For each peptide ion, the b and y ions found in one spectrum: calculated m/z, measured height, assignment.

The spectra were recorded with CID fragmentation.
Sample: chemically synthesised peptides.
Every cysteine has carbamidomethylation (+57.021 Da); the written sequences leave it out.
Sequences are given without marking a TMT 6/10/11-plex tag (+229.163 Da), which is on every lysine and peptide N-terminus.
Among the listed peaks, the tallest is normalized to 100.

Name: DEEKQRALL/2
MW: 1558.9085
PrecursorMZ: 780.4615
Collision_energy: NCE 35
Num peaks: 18
345.20 13 b1
472.32 3 y4
474.24 8 b2
479.32 11 y6++
480.77 2 b4++
543.85 12 y7++
544.80 5 b5++
600.38 8 y5
603.28 13 b3
608.37 100 y8++
622.85 26 b6++
658.37 18 b7++
714.91 53 b8++
957.64 14 y6
960.54 3 b4
1086.68 9 y7
1088.60 4 b5
1215.73 10 y8

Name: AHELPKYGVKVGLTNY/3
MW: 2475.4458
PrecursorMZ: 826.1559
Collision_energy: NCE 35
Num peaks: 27
301.21 13 b1
438.27 13 b2
567.31 59 b3
567.86 17 b6++
590.35 2 y9++
649.39 22 b7++
666.35 6 y6
677.90 10 b8++
680.39 43 b4
727.43 40 b9++
777.45 2 b5
850.51 3 y11++
899.04 100 y12++
906.06 21 b10++
955.60 49 b11++
984.11 13 b12++
1020.10 17 y14++
1023.60 16 y7
1040.65 14 b13++
1088.63 51 y15++
1091.17 5 b14++
1122.67 6 y8
1148.19 3 b15++
1179.69 16 y9
1342.76 10 y10
1453.86 2 b9
1797.07 2 y12

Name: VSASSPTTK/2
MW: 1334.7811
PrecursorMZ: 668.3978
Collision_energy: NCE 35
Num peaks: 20
329.24 42 b1
338.22 1 y4++
376.28 39 y1
416.27 34 b2
425.25 1 y6++
460.77 3 y7++
477.32 21 y2
487.31 33 b3
504.28 5 y8++
574.34 41 b4
578.37 13 y3
661.37 17 b5
675.42 58 y4
758.42 1 b6
762.46 42 y5
849.49 50 y6
859.47 11 b7
920.53 25 y7
960.52 20 b8
1007.56 100 y8